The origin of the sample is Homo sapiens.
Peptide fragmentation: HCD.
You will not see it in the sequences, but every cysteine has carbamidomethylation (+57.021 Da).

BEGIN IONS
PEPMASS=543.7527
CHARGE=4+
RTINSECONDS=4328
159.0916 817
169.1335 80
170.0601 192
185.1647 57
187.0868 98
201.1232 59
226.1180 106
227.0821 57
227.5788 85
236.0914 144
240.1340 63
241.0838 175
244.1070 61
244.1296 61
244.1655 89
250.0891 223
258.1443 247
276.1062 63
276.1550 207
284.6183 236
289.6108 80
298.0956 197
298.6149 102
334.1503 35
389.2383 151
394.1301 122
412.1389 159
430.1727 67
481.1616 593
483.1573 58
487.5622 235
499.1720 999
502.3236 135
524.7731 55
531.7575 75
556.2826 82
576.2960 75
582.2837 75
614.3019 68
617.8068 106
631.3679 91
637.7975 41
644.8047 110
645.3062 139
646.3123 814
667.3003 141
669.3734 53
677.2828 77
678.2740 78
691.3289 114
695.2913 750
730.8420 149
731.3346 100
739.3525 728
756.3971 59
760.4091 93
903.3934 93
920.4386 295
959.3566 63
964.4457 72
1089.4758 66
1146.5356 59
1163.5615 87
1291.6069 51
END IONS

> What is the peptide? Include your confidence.
HCNSPVWGADKCEELLEK
Match probability: 0.99
Competing matches: n/a

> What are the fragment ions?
[(159.0916, "imm W"), (241.0838, "b4-H2O++"), (244.1070, "int. WG"), (244.1296, "int. DK"), (250.0891, "b4++"), (258.1443, "y2-H2O"), (276.1550, "y2"), (289.6108, "b5-H2O++"), (298.0956, "b2"), (298.6149, "b5++"), (389.2383, "y3"), (394.1301, "b3-H2O"), (412.1389, "b3"), (430.1727, "int. WGAD"), (481.1616, "b4-H2O"), (499.1720, "b4"), (502.3236, "y4"), (524.7731, "y8++"), (582.2837, "y9++"), (617.8068, "y10++"), (631.3679, "y5"), (637.7975, "y11-NH3++"), (646.3123, "y11++"), (667.3003, "a6"), (677.2828, "b6-H2O"), (695.2913, "b6"), (730.8420, "y12-NH3++"), (739.3525, "y12++"), (760.4091, "y6"), (920.4386, "y7"), (1146.5356, "y9-NH3"), (1163.5615, "y9"), (1291.6069, "y11")]

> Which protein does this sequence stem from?
Core histone macro-H2A.1 (MACROH2A1, O75367), residues 272 to 289.